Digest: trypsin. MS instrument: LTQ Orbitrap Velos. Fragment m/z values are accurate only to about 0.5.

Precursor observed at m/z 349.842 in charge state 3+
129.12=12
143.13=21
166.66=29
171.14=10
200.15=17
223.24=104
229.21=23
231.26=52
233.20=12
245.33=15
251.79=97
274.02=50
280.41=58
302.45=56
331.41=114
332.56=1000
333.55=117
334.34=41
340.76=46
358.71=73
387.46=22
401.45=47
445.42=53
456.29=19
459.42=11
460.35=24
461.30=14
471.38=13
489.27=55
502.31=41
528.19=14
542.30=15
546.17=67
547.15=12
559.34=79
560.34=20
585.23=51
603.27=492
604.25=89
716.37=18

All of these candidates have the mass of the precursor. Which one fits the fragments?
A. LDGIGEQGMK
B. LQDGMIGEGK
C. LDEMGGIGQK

C = LDEMGGIGQK.

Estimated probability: 0.99
Fragment matches:
y(3)++: 166.66
y(4)++: 223.24
b(2)+: 229.21
y(5)++: 251.79
y(6)++: 280.41
b(7)++: 358.71
b(8)++: 387.46
y(4)+: 445.42
b(4)+: 489.27
y(5)+: 502.31
b(5)+: 546.17
b(5)+ iso1: 547.15
y(6)+: 559.34
y(6)+ iso1: 560.34
b(6)-H2O+: 585.23
b(6)+: 603.27
b(6)+ iso1: 604.25
b(7)+: 716.37